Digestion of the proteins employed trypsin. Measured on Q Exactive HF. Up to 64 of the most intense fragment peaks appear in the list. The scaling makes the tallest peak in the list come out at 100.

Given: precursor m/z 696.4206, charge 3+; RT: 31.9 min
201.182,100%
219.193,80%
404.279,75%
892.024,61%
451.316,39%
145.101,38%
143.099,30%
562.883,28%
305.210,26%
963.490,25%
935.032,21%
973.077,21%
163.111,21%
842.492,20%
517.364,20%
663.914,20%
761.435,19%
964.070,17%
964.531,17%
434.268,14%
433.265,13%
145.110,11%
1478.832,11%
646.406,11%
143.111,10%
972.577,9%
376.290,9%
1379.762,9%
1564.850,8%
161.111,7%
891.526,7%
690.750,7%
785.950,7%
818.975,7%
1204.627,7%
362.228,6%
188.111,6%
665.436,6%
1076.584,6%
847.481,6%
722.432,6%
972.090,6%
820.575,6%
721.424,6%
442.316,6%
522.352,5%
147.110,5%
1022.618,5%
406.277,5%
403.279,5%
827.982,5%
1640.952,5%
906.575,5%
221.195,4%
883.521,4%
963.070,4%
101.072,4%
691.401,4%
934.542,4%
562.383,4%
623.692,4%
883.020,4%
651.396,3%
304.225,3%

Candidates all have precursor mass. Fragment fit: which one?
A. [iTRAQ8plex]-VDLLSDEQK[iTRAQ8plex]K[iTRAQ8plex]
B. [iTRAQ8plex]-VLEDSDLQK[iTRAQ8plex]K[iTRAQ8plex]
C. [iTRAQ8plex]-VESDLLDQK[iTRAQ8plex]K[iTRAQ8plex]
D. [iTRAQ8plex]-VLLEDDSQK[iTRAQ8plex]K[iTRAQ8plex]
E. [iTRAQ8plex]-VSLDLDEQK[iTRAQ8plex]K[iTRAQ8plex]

[iTRAQ8plex]-VLEDSDLQK[iTRAQ8plex]K[iTRAQ8plex], candidate B. The matched b and y ions number 7 for A, 15 for B, 7 for C, 9 for D and 7 for E.

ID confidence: near certain, 99%
Peaks accounted for: imm Q 101.072 | intact tag 305.210 | a1+ 376.290 | b1+ 404.279 | y2++ 442.316 | y1+ 451.316 | b2+ 517.364 | y4++ 562.883 | b3+ 646.406 | y6++ 663.914 | precursor-NH3+++ 690.750 | y7++ 721.424 | b4+ 761.435 | y8++ 785.950 | b9++ 818.975 | y9++ 842.492 | b6+ 963.490 | b7+ 1076.584 | b8+ 1204.627